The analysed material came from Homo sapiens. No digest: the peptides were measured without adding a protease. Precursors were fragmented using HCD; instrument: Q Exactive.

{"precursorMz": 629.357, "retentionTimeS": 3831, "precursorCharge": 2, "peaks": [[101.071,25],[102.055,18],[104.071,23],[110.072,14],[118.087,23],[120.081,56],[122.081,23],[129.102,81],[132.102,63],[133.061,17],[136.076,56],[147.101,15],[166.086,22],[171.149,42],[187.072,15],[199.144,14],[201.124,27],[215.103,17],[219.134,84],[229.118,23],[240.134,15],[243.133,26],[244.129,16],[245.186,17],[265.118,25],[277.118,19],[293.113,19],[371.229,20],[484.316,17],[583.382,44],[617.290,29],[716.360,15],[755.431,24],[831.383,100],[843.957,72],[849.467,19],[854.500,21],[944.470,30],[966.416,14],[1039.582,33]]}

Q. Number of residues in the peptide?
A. The peptide is 12 residues long.

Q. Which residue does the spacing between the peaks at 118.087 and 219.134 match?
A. Taking the difference yields 101.047, in agreement with threonine (T), residue mass 101.048.

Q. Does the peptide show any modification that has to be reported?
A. No modification to report.

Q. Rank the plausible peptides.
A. KEILVGDVGQTV
Match confidence: 99%

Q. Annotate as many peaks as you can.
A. imm Q 101.071 | imm E 102.055 | y_1 118.087 | y_2-18 201.124 | y_2 219.134 | b_2-18 240.134 | b_3 371.229 | b_4 484.316 | b_5 583.382 | b_7 755.431 | b_8 854.500 | b_10 1039.582